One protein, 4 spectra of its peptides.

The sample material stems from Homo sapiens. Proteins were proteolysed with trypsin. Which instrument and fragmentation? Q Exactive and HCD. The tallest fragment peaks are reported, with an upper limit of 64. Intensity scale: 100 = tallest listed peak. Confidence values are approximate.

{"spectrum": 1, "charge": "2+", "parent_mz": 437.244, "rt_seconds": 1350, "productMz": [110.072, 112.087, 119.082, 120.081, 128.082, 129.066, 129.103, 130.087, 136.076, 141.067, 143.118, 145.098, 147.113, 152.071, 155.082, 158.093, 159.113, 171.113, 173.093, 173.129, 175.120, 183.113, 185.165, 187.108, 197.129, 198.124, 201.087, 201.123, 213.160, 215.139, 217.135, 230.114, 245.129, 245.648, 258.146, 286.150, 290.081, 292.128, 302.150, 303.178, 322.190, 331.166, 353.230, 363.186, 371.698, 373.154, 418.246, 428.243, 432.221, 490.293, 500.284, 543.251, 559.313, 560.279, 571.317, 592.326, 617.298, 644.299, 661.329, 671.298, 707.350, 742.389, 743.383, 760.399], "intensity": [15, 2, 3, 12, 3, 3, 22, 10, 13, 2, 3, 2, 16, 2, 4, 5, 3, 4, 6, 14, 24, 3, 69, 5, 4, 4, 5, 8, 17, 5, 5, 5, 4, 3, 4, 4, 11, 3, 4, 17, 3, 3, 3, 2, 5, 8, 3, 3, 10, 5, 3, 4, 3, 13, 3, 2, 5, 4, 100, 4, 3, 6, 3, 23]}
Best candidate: IVTQEQR
Estimated confidence: 99%
Identified fragments:
* 175.120 = y1
* 303.178 = y2
* 432.221 = y3
* 560.279 = y4
* 661.329 = y5
* 331.166 = y5++
* 760.399 = y6
* 213.160 = b2
* 571.317 = b5
* 158.093 = y1-NH3
* 286.150 = y2-NH3
* 543.251 = y4-NH3
* 644.299 = y5-NH3
* 742.389 = y6-H2O
* 371.698 = y6-H2O++
* 185.165 = a2
* 428.243 = p-H2O++
* 173.129 = internal VT-CO
* 183.113 = internal VT-H2O
* 201.123 = internal VT
* 230.114 = internal TQ
* 112.087 = immonium R-NH3

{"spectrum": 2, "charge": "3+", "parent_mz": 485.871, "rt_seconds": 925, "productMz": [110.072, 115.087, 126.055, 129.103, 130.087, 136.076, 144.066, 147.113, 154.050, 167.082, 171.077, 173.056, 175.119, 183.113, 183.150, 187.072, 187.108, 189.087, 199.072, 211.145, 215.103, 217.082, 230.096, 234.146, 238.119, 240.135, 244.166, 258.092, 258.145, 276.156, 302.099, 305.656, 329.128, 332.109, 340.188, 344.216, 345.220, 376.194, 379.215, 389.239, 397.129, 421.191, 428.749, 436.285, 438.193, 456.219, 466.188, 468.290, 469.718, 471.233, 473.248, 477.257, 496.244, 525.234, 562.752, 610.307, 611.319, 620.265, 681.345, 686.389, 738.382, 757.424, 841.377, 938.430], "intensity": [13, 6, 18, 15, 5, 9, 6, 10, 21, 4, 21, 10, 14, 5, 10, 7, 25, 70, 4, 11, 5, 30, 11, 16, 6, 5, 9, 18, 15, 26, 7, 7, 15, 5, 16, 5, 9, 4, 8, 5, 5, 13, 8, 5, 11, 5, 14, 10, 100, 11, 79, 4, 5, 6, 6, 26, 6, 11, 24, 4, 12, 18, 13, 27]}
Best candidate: SEDGEPC[Carbamidomethyl]AHPNSR
Estimated confidence: 99%
Identified fragments:
* 175.119 = y1
* 376.194 = y3
* 473.248 = y4
* 610.307 = y5
* 305.656 = y5++
* 681.345 = y6
* 841.377 = y7
* 421.191 = y7++
* 938.430 = y8
* 469.718 = y8++
* 562.752 = y10++
* 620.265 = y11++
* 217.082 = b2
* 332.109 = b3
* 456.219 = y4-NH3
* 525.234 = y9-H2O++
* 199.072 = b2-H2O
* 189.087 = a2
* 173.056 = internal DG
* 187.072 = internal GE
* 230.096 = internal PC[Carbamidomethyl]-CO
* 258.092 = internal PC[Carbamidomethyl]
* 302.099 = internal EDG
* 329.128 = internal PC[Carbamidomethyl]A
* 466.188 = internal PC[Carbamidomethyl]AH
* 110.072 = immonium H

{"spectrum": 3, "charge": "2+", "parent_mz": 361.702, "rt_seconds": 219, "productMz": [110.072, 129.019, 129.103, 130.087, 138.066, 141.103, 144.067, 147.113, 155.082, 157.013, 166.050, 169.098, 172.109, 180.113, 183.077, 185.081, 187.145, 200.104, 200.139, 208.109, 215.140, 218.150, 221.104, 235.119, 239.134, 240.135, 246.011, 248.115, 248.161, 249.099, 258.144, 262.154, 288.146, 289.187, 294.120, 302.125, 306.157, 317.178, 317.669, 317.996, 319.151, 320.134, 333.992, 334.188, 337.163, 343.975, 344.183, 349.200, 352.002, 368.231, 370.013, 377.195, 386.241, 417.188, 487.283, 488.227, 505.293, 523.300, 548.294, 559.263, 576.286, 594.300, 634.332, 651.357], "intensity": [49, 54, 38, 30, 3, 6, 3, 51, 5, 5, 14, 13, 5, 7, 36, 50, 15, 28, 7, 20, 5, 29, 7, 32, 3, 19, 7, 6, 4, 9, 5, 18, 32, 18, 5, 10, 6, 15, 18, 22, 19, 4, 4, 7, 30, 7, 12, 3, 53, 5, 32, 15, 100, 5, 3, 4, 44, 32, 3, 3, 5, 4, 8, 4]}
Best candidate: AQHPAAK
Estimated confidence: 99%
Identified fragments:
* 147.113 = y1
* 218.150 = y2
* 289.187 = y3
* 386.241 = y4
* 523.300 = y5
* 262.154 = y5++
* 651.357 = y6
* 200.104 = b2
* 337.163 = b3
* 576.286 = b6
* 129.103 = y1-H2O
* 130.087 = y1-NH3
* 200.139 = y2-H2O
* 368.231 = y4-H2O
* 634.332 = y6-NH3
* 317.669 = y6-NH3++
* 183.077 = b2-NH3
* 319.151 = b3-H2O
* 320.134 = b3-NH3
* 417.188 = b4-NH3
* 488.227 = b5-NH3
* 559.263 = b6-NH3
* 172.109 = a2
* 548.294 = a6
* 141.103 = internal PA-CO
* 169.098 = internal PA
* 235.119 = internal HP
* 240.135 = internal PAA
* 306.157 = internal HPA
* 377.195 = internal HPAA
* 110.072 = immonium H

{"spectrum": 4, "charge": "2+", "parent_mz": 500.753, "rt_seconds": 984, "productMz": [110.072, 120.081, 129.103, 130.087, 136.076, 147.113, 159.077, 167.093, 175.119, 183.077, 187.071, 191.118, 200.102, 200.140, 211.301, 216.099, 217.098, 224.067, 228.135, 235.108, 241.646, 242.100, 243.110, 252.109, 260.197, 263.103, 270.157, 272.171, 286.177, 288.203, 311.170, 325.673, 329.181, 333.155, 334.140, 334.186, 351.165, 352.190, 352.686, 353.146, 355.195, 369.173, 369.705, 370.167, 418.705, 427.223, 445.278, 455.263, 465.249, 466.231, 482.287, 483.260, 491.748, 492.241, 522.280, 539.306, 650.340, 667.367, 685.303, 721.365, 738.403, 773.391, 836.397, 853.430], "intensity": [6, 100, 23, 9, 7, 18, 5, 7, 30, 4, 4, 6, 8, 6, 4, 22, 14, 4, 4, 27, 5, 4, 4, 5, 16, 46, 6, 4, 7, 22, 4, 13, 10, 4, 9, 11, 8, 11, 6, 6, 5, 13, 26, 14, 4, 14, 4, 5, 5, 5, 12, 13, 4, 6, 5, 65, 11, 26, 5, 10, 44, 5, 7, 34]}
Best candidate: FDAQGH[Carbamidomethyl]LR
Estimated confidence: 90%
Identified fragments:
* 175.119 = y1
* 288.203 = y2
* 482.287 = y3
* 539.306 = y4
* 270.157 = y4++
* 667.367 = y5
* 334.186 = y5++
* 738.403 = y6
* 369.705 = y6++
* 853.430 = y7
* 427.223 = y7++
* 263.103 = b2
* 334.140 = b3
* 522.280 = y4-NH3
* 650.340 = y5-NH3
* 325.673 = y5-NH3++
* 836.397 = y7-NH3
* 418.705 = y7-NH3++
* 235.108 = a2
* 491.748 = p-H2O++
* 492.241 = p-NH3++
* 159.077 = internal DA-CO
* 187.071 = internal DA
* 200.102 = internal AQ
* 252.109 = internal GH[Carbamidomethyl]
* 110.072 = immonium H
* 120.081 = immonium F

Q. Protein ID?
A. Phosphoenolpyruvate carboxykinase, cytosolic [GTP] (PCK1, P35558).

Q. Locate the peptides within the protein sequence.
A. IVTQEQR (94-100), FDAQGHLR (317-324), SEDGEPCAHPNSR (393-405), AQHPAAK (501-507).

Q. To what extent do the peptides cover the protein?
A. Out of 622 residues, 35; that is 6%.